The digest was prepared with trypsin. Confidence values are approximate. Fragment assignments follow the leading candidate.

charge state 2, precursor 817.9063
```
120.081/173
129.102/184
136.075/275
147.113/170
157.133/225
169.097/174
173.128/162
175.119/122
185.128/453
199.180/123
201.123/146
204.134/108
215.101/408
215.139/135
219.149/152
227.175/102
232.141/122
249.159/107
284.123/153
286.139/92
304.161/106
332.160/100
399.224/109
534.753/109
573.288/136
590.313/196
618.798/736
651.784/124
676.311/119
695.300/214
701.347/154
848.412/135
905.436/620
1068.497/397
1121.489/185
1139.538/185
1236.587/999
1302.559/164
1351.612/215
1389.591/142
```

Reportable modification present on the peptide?
No modification to report.

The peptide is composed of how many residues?
Peptide length = 15 residues.

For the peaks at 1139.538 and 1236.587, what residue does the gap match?
Gap of 97.049 observed, consistent with residue mass 97.053 for proline (P).

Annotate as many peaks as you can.
175.12,y1 +R
232.14,y2 +G
573.29,y5 +GFH
701.35,y6 +Q
848.41,y7 +F
905.44,y8 +G
1068.50,y9 +Y
534.75,y9²⁺
1139.54,y10 +A
1236.59,y11 +P
618.80,y11²⁺
1351.61,y12 +D
676.31,y12²⁺
185.13,b2 +IA
399.22,b4 +VD
157.13,a2
169.10,int. PA
215.10,int. VD
284.12,int. DPA
286.14,int. AVD
332.16,int. PAY
120.08,imm. F
136.08,imm. Y

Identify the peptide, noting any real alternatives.
IAVDPAYGFQGFHGR (99%)

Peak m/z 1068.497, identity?
m/z 1068.497: y9, the last 9 residues (YGFQGFHGR), charge 1+.

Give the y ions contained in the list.
y1, y2, y5, y6, y7, y8, y9, y10, y11 and y12.

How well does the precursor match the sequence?
Calc. m/z 817.9073, error -1.3 ppm.

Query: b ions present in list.
b2 and b4.